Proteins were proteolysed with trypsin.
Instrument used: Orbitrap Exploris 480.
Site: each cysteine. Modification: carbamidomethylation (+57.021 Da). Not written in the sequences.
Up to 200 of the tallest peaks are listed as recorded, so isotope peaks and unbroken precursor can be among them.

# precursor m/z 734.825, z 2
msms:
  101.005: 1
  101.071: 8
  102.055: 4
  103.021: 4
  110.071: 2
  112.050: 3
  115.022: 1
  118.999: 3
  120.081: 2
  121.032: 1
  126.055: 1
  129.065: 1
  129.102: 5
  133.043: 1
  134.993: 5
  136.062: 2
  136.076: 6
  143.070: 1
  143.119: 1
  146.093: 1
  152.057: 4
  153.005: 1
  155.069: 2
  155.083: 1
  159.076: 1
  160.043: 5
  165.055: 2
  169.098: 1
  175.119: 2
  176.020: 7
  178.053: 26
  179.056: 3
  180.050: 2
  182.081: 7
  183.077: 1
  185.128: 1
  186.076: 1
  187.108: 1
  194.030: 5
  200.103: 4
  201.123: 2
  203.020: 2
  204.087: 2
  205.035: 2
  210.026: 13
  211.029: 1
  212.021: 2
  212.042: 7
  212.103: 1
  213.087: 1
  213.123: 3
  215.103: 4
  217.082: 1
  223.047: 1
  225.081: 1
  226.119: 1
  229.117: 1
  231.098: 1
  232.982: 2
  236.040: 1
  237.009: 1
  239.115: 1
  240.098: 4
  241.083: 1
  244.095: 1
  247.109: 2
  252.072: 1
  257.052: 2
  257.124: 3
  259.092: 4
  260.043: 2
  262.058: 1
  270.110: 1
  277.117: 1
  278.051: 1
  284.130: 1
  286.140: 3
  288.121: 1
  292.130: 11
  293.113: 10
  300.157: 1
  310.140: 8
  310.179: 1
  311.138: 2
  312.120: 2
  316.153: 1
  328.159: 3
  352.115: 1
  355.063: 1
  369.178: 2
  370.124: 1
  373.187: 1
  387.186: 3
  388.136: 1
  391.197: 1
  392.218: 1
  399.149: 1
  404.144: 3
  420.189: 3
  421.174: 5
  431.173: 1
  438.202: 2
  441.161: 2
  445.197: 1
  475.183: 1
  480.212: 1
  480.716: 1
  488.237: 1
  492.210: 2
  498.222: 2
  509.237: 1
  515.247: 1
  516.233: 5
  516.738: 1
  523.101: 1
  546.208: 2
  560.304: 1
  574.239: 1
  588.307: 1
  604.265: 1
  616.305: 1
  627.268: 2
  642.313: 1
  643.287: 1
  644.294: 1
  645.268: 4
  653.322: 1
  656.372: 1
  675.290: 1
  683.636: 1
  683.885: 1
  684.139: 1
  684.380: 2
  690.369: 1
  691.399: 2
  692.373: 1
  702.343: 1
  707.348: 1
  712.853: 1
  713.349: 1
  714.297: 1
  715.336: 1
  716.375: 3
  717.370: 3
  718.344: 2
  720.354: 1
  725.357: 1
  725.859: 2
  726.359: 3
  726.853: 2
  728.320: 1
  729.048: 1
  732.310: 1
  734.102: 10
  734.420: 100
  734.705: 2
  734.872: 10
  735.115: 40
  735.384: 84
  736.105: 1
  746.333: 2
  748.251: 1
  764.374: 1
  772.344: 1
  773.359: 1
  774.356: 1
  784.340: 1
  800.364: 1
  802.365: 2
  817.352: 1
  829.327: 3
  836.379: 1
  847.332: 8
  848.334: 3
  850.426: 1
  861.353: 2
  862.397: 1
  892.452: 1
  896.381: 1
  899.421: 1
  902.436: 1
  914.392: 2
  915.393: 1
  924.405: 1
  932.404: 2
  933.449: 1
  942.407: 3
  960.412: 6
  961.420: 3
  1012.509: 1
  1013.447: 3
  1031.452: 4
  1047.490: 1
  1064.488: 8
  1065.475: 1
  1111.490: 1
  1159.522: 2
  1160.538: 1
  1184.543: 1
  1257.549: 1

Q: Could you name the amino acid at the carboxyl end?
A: Tyrosine, symbol Y.

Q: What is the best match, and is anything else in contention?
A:
- VDATEESDLAQQY (0.99)

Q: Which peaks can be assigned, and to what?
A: imm. Q at 101.071 | imm. E at 102.055 | imm. Y at 136.076 | y1 at 182.081 | a2 at 187.108 | b2 at 215.103 | internal DAT-H2O at 270.110 | b3 at 286.140 | internal DAT at 288.121 | y2-H2O at 292.130 | y2-NH3 at 293.113 | internal DLA at 300.157 | y2 at 310.140 | internal SDL at 316.153 | internal AQQ at 328.159 | b4-H2O at 369.178 | b4 at 387.186 | y3-H2O at 420.189 | y3-NH3 at 421.174 | y3 at 438.202 | internal ESDL at 445.197 | a5 at 488.237 | y4-NH3 at 492.210 | b5-H2O at 498.222 | y4 at 509.237 | b5 at 516.233 | b6-H2O at 627.268 | b6 at 645.268 | b7-H2O at 714.297 | b7 at 732.310 | b8-H2O at 829.327 | b8 at 847.332 | b8 M+1 at 848.334 | b9-H2O at 942.407 | b9 at 960.412 | b9 M+1 at 961.420 | b10-H2O at 1013.447 | b10 at 1031.452 | b11 at 1159.522